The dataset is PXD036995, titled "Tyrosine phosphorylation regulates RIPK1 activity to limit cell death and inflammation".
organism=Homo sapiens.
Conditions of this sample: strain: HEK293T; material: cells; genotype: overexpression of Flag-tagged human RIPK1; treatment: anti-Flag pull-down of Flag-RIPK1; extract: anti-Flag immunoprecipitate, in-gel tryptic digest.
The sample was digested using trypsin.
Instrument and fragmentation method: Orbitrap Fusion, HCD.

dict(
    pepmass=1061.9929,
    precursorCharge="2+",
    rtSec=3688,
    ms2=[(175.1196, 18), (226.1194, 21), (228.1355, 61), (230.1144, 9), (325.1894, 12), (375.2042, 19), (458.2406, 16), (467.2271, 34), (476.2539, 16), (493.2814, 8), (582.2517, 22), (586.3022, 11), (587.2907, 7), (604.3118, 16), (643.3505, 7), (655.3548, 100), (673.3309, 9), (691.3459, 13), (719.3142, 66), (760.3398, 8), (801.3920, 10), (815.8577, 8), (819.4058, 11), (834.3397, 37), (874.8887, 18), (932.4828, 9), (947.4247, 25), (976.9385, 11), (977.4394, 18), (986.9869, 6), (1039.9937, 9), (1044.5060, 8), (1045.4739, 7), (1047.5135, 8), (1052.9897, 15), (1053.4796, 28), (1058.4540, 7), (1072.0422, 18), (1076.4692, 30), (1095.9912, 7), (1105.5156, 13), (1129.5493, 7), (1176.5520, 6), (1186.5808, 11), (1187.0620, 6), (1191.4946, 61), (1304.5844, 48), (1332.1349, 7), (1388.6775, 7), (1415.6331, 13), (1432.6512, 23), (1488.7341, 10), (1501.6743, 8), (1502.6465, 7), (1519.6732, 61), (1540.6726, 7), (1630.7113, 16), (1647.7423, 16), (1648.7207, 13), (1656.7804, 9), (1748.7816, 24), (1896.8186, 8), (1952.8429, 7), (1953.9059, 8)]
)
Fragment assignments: y5 = 719.3142, b2 = 228.1355, y12 = 1519.6732, y9 = 1191.4946, y10 = 1304.5844, y6 = 834.3397, y3 = 467.2271, y8 = 1076.4692, parent-NH3++ = 1053.4796, y7 = 947.4247, y14 = 1748.7816, y11 = 1432.6512, y4 = 582.2517, b3 = 375.2042, y1 = 175.1196, y16++ isotope = 977.4394, y14++ = 874.8887, y13 = 1647.7423, y13-NH3 = 1630.7113, b5 = 604.3118, b4-H2O = 458.2406, b4 = 476.2539, parent-H2O++ = 1052.9897, b6 = 691.3459, b7 = 819.4058, y16++ = 976.9385, b5-H2O = 586.3022, b7-H2O = 801.3920, b6-H2O = 673.3309, b8 = 932.4828, internal TQ = 230.1144, y12-H2O = 1501.6743, y12++ = 760.3398, b9 = 1047.5135, y13-NH3++ = 815.8577, b5-NH3 = 587.2907, y12-NH3 = 1502.6465, y8-H2O = 1058.4540, b10 = 1176.5520
Proposed peptides:
* (+57.02)-LGFTQSQIDEIDHDYER (favoured)